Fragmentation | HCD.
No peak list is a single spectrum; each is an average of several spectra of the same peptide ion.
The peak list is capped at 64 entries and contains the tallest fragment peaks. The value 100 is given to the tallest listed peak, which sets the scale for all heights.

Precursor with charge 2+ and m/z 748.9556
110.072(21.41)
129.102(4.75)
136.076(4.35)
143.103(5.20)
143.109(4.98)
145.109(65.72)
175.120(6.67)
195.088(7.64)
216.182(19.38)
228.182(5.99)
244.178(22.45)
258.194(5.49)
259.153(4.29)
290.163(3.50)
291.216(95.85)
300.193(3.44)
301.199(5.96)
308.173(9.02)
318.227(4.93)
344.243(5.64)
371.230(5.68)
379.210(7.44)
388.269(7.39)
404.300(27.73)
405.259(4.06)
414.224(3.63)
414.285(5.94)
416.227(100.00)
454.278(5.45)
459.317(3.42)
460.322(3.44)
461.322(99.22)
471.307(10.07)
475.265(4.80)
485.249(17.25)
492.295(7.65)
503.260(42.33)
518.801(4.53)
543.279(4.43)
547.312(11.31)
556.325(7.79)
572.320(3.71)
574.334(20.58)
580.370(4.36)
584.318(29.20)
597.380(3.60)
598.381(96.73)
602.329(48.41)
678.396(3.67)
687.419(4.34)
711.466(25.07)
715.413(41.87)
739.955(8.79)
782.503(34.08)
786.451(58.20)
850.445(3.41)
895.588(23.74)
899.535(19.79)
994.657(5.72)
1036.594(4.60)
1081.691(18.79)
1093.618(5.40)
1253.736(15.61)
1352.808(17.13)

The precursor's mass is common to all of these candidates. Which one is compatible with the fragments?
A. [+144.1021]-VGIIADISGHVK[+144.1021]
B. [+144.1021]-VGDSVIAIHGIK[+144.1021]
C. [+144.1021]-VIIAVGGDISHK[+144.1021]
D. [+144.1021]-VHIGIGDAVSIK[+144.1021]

Which one? B, [+144.1021]-VGDSVIAIHGIK[+144.1021]. How many b and y ions does each candidate match? 7 for A, 22 for B, 3 for C and 6 for D.

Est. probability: 0.99
Peaks accounted for: 416.227 is b(3), 461.322 is y(3), 598.381 is y(4), 291.216 is y(1), 145.109 is intact tag, 786.451 is b(7), 602.329 is b(5), 503.260 is b(4), 715.413 is b(6), 782.503 is y(6), 584.318 is b(5)-H2O, 404.300 is y(2), 711.466 is y(5), 895.588 is y(7), 244.178 is b(1), 110.072 is immonium H, 574.334 is a(5), 899.535 is b(8), 216.182 is a(1), 1081.691 is y(9), 485.249 is b(4)-H2O, 1253.736 is y(11), 547.312 is b(10) 2+, 308.173 is int IHG, 739.955 is precursor-H2O 2+, 195.088 is int HG, 379.210 is int AIHG, 301.199 is b(2), 994.657 is y(8), 371.230 is int SVIA, 1093.618 is b(10), 475.265 is a(4), 1036.594 is b(9), 518.801 is b(9) 2+, 580.370 is y(4)-H2O, 687.419 is a(6), 300.193 is int SVI